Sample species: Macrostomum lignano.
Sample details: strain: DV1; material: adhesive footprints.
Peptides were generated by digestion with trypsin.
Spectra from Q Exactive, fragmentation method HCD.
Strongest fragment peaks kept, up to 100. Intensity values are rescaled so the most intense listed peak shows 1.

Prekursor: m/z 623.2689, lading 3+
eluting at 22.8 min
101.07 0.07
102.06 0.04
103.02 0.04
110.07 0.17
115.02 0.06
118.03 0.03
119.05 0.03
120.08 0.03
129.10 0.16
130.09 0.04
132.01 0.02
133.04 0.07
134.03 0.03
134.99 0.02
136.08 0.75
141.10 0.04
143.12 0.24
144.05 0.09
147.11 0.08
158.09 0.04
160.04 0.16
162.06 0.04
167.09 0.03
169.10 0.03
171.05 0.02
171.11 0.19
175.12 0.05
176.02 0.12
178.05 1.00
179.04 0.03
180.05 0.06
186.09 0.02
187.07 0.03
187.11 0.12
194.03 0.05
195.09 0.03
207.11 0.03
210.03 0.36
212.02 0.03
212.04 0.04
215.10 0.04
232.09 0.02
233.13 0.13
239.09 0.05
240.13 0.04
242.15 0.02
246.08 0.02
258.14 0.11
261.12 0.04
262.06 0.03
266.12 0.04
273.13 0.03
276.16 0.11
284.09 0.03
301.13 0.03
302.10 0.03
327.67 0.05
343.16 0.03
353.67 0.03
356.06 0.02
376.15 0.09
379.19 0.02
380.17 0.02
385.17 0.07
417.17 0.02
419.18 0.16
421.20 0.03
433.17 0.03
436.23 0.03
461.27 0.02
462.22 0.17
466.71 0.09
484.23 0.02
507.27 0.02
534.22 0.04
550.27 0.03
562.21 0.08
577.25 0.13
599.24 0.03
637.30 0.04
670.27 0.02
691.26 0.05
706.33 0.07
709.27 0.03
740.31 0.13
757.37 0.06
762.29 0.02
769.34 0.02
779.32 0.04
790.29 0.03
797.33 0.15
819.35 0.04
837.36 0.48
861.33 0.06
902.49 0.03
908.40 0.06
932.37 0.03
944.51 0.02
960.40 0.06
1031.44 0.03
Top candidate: VAAGHNSC[Carbamidomethyl]YAPYDGEEK - 99%
Mods: carbamidomethylation on C8
Formula: C79H114N22O29S
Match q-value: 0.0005
Protein match: Uncharacterized protein (BOX15_Mlig020479g1, A0A267ETW0)
Residues: 53-69
Order not fixed by the main ion series: V1-A2, G4-H5, G14-E15
Peak identities: imm. E at 102.06, imm. H at 110.07, y1-H2O at 129.10, y1-NH3 at 130.09, imm. C(cam) at 133.04, imm. Y at 136.08, AP-CO internal at 141.10, a2 at 143.12, y1 at 147.11, GH-CO internal at 167.09, AP internal at 169.10, b2 at 171.11, GE internal at 187.07, GH internal at 195.09, PY-CO internal at 233.13, b3 at 242.15, y2-H2O at 258.14, PY internal at 261.12, AGH internal at 266.12, y2 at 276.16, DGE-H2O internal at 284.09, DGE internal at 302.10, PYD internal at 376.15, AGHN internal at 380.17, y7++ at 419.18, PYDG internal at 433.17, b5 at 436.23, y4 at 462.22, b6 at 550.27, PYDGE internal at 562.21, y5 at 577.25, b7 at 637.30, PYDGEE internal at 691.26, y6 at 740.31, a8 at 769.34, b8-H2O at 779.32, b8 at 797.33, y7-H2O at 819.35, y7 at 837.36, y8 at 908.40, b9 at 960.40, b10 at 1031.44